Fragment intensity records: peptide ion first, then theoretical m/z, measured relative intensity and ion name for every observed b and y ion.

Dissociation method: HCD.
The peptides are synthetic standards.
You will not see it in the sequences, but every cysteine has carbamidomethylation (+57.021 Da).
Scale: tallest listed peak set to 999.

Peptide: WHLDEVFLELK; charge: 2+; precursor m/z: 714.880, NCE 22
147.113 150 y1+
260.197 180 y2+
324.146 909 b2+
389.239 110 y3+
437.230 220 b3+
502.324 30 y4+
520.764 30 b8++
552.257 70 b4+
585.285 40 b9++
621.840 579 y10++
641.827 60 b10++
649.392 70 y5+
681.299 40 b5+
748.460 50 y6+
780.367 90 b6+
927.436 70 b7+
992.530 290 y8+
1040.520 130 b8+
1105.614 999 y9+
1169.563 210 b9+
1242.673 50 y10+
1282.647 100 b10+

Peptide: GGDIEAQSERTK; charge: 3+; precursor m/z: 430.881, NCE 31
115.050 310 b2+
147.113 190 y1+
230.077 380 b3+
248.160 30 y2+
310.672 30 y5++
374.701 140 y6++
404.262 110 y3+
410.220 529 y7++
474.741 999 y8++
531.283 559 y9++
588.796 380 y10++
620.336 679 y5+
748.395 330 y6+
819.432 400 y7+
948.474 260 y8+

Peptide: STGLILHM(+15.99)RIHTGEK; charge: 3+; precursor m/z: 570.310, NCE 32
147.113 270 y1+
189.087 250 b2+
246.108 140 b3+
276.155 40 y2+
333.177 70 y3+
359.193 110 b4+
434.225 160 y4+
435.231 30 b8++
472.277 30 b5+
494.256 70 y8++
562.785 320 y9++
571.283 90 y5+
619.327 400 y10++
675.869 569 y11++
684.367 20 y6+
732.411 150 y12++
760.922 999 y13++
811.446 80 y14++
840.469 50 y7+
987.504 40 y8+
1124.563 30 y9+

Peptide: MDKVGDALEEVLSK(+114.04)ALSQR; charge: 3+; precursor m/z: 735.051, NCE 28
175.119 190 y1+
247.075 70 b2+
303.178 160 y2+
359.165 10 b7++
375.170 180 b3+
390.210 899 y3+
408.738 140 y6++
415.707 20 b8++
452.254 370 y7++
474.238 370 b4+
480.229 60 b9++
503.294 460 y4+
508.796 340 y8++
531.260 70 b5+
544.750 360 b10++
558.330 120 y9++
574.331 789 y5+
594.284 210 b11++
622.852 70 y10++
646.286 130 b6+
650.826 70 b12++
687.373 70 y11++
694.342 50 b13++
717.324 90 b7+
743.915 50 y12++
779.433 80 y13++
815.411 130 b14++
816.469 370 y6+
830.408 140 b8+
836.947 70 y14++
850.930 150 b15++
865.458 490 y15++
903.501 999 y7+
907.472 250 b16++
914.992 310 y16++
950.988 60 b17++
959.450 140 b9+
979.039 80 y17++
1015.017 50 b18++
1016.585 569 y8+
1036.553 80 y18++
1088.493 340 b10+
1115.653 110 y9+
1187.561 320 b11+
1244.696 70 y10+
1300.645 170 b12+
1373.738 30 y11+
1387.677 60 b13+

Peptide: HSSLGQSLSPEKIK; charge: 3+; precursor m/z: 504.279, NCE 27
147.113 110 y1+
225.098 90 b2+
241.622 40 b5++
260.197 40 y2+
305.651 130 b6++
307.697 310 y5++
312.130 20 b3+
349.167 310 b7++
351.213 330 y6++
388.292 70 y3+
405.709 60 b8++
407.755 60 y7++
425.214 130 b4+
449.225 260 b9++
451.271 150 y8++
482.236 190 b5+
515.301 20 y9++
517.334 50 y4+
543.811 30 y10++
600.353 20 y11++
610.294 350 b6+
614.387 929 y5+
643.869 80 y12++
682.862 90 b13++
687.385 190 y13++
697.326 549 b7+
701.419 999 y6+
810.410 100 b8+
814.503 180 y7+
897.442 70 b9+
901.535 190 y8+
1123.538 20 b11+

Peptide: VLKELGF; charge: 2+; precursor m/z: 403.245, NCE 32
166.086 699 y1+
213.160 120 b2+
223.108 480 y2+
336.192 110 y3+
341.255 30 b3+
465.234 70 y4+
470.297 110 b4+
593.329 999 y5+
640.403 70 b6+
706.413 509 y6+

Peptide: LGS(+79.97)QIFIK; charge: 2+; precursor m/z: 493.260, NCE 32
147.113 999 y1+
171.113 390 b2+
260.197 539 y2+
338.111 80 b3+
407.265 799 y3+
466.170 60 b4+
520.349 390 y4+
579.254 30 b5+
648.408 190 y5+
815.406 190 y6+
872.428 270 y7+

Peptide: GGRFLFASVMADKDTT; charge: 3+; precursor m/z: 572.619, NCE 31
120.066 410 y1+
221.113 40 y2+
271.151 40 b3+
339.690 50 b6++
375.208 90 b7++
391.173 150 y7++
418.724 160 b8++
464.235 220 y4+
468.259 60 b9++
531.304 110 b5+
579.262 480 y5+
650.299 979 y6+
678.372 410 b6+
748.372 280 b14++
749.409 440 b7+
781.340 999 y7+
798.896 100 b15++
836.441 869 b8+
880.408 110 y8+
935.510 639 b9+
967.440 60 y9+
1066.550 60 b10+
1137.587 40 b11+
1252.614 50 b12+

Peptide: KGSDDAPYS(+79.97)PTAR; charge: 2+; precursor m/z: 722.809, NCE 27
175.119 230 y1+
246.156 100 y2+
388.183 250 b4+
444.257 999 y4+
503.210 410 b5+
574.247 440 b6+
871.371 639 y7+
942.408 310 y8+
1057.435 150 y9+
1316.516 160 y12+

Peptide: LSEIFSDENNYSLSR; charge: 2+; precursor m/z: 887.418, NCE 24
175.119 50 y1+
201.123 90 b2+
262.151 170 y2+
330.166 629 b3+
375.235 90 y3+
443.250 270 b4+
462.267 210 y4+
590.318 120 b5+
625.330 120 y5+
666.297 90 y11++
677.350 30 b6+
722.839 90 y12++
739.373 90 y6+
787.360 30 y13++
792.377 40 b7+
830.876 20 y14++
853.416 190 y7+
921.420 30 b8+
982.459 180 y8+
1035.463 10 b9+
1097.486 290 y9+
1149.506 20 b10+
1184.518 849 y10+
1312.569 40 b11+
1331.586 999 y11+
1399.601 20 b12+
1444.670 120 y12+
1573.713 40 y13+
1660.745 20 y14+